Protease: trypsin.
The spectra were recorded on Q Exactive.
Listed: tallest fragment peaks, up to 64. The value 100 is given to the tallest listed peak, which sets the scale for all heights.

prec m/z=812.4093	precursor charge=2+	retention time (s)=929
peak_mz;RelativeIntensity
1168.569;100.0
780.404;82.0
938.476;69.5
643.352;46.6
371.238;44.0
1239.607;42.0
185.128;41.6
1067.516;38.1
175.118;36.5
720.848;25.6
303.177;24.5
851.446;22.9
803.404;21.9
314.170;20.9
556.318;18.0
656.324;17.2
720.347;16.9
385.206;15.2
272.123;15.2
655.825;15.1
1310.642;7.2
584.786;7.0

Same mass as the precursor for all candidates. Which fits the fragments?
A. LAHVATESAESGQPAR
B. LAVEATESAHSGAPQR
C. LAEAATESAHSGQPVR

Selected: C, LAEAATESAHSGQPVR.

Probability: 0.99
Assignments: y1+ 175.12, b2+ 185.13, int AEA 272.12, b3+ 314.17, y3+ 371.24, b4+ 385.21, y5+ 556.32, y11++ 584.79, y6+ 643.35, y13++ 655.83, y13++ M+1 656.32, y14++ 720.35, y14++ M+1 720.85, y7+ 780.40, parent-H2O++ 803.40, y8+ 851.45, y9+ 938.48, y10+ 1067.52, y11+ 1168.57, y12+ 1239.61, y13+ 1310.64